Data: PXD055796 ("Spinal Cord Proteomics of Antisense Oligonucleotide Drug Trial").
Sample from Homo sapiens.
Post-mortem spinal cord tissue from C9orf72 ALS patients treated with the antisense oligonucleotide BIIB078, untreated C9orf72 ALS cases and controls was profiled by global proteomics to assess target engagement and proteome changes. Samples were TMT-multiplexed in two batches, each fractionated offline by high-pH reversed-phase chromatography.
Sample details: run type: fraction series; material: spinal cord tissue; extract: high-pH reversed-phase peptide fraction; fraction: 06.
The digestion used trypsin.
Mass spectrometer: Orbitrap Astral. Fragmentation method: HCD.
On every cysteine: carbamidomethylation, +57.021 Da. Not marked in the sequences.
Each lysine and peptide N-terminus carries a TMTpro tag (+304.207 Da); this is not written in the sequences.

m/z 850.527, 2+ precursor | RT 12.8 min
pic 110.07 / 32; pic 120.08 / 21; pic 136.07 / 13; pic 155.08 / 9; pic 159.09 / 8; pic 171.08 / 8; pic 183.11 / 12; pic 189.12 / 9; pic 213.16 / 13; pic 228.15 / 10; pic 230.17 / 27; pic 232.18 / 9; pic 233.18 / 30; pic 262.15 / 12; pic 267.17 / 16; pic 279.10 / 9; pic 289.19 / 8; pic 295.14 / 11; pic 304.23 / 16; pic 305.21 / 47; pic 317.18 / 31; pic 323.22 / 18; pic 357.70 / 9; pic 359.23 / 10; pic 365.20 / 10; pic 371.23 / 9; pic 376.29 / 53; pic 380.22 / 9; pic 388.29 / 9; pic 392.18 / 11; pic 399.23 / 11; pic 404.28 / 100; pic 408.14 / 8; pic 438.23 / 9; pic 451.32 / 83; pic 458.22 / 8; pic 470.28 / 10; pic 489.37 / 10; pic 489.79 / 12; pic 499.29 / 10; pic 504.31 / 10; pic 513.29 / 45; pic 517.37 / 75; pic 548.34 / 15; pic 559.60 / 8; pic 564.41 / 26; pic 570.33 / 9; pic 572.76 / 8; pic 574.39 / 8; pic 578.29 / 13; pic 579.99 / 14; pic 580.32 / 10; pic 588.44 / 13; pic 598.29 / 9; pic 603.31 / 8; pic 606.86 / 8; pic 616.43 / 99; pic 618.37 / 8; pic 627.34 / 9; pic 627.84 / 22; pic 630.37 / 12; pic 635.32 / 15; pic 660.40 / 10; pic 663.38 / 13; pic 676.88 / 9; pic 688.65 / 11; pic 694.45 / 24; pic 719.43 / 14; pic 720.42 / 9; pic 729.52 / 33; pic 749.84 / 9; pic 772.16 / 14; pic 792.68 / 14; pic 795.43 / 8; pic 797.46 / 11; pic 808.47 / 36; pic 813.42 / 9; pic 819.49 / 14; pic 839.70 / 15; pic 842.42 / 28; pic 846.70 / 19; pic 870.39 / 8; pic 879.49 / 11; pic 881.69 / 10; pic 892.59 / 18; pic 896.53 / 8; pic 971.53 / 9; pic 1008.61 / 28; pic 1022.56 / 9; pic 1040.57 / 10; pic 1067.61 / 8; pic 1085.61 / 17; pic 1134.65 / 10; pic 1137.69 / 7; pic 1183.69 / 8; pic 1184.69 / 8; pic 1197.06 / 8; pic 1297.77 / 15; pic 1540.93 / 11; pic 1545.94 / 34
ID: VLVLYDEIK
Reliability: 0.50
Other possibilities: VLVLYDELK [0.50]
I/L variants: identical fragment masses.
Measured neutral mass: 1699.039 Da
Assignments, taking the likeliest candidate:
451.32 → y(1)
564.41 → y(2)
808.47 → y(4)
971.53 → y(5)
1183.69 → y(7)
404.28 → b(1)
517.37 → b(2)
616.43 → b(3)
729.52 → b(4)
892.59 → b(5)
1067.61 → y(6)-NH3
376.29 → a(1)
489.37 → a(2)
588.44 → a(3)
392.18 → internal LYD
408.14 → internal YDE
136.07 → immonium Y
305.21 → intact tag
1184.69 → y(7) isotope